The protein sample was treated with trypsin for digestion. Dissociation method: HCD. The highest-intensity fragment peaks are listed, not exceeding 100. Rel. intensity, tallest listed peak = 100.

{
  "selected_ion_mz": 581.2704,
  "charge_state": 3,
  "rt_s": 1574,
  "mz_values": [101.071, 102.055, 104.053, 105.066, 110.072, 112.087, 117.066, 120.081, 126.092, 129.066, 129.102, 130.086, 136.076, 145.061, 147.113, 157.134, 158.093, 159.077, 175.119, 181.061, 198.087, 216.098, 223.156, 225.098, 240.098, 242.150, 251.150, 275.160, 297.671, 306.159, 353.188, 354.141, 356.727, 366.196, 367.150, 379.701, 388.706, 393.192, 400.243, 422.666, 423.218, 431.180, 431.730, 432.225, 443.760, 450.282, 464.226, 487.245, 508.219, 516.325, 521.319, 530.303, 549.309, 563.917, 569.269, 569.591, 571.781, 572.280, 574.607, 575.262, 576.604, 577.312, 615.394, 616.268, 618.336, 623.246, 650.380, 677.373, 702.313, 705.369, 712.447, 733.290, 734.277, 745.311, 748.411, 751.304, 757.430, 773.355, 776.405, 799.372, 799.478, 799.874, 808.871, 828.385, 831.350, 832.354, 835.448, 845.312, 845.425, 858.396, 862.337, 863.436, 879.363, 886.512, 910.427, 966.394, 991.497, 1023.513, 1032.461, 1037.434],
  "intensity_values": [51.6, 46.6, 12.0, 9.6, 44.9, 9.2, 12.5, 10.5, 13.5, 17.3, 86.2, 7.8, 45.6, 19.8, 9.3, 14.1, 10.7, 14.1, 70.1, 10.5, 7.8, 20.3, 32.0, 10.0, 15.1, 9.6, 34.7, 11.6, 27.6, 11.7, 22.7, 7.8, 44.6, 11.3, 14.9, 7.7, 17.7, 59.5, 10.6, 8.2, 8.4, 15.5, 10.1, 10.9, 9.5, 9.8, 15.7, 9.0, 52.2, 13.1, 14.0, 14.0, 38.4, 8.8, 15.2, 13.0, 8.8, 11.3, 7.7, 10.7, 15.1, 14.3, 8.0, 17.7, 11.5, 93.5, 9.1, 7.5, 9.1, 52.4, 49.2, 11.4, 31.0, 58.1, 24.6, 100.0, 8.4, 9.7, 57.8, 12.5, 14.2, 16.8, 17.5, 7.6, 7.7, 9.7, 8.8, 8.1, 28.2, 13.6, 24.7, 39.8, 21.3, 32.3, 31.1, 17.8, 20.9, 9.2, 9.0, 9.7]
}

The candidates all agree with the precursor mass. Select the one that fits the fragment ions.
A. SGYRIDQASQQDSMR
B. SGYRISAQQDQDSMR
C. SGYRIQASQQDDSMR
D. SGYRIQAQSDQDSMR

C.

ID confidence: near certain
Peak labels: 101.07 -> imm(Q), 104.05 -> imm(M), 112.09 -> imm(R-NH3), 117.07 -> a2, 136.08 -> imm(Y), 145.06 -> b2, 158.09 -> y1-NH3, 159.08 -> internal AS, 175.12 -> y1, 198.09 -> internal SQ-H2O, 216.10 -> internal SQ, 242.15 -> internal IQ, 306.16 -> y2, 353.19 -> b6++, 367.15 -> y6-H2O++, 379.70 -> b7-H2O++, 388.71 -> b7++, 393.19 -> y3, 423.22 -> b8-H2O++, 431.18 -> y7-H2O++, 432.23 -> b8++, 464.23 -> b4, 487.25 -> b9-H2O++, 508.22 -> y4, 575.26 -> p-H2O+++, 577.31 -> b5, 623.25 -> y5, 677.37 -> a6, 705.37 -> b6, 733.29 -> y6-H2O, 734.28 -> y6-NH3, 748.41 -> a7, 751.30 -> y6, 776.41 -> b7, 799.37 -> y13++, 799.87 -> y13++ isotope, 835.45 -> a8, 845.43 -> b8-H2O, 862.34 -> y7-NH3, 863.44 -> b8, 879.36 -> y7, 966.39 -> y8, 991.50 -> b9, 1037.43 -> y9
Looks chimeric with: RSQEDEISSPVNKVR/3 at m/z 581.97, with 516.33 -> y4, 615.39 -> y5, 616.27 -> b5, 712.45 -> y6, 745.31 -> b6, 799.48 -> y7, 858.40 -> b7, 886.51 -> y8, 1032.46 -> b9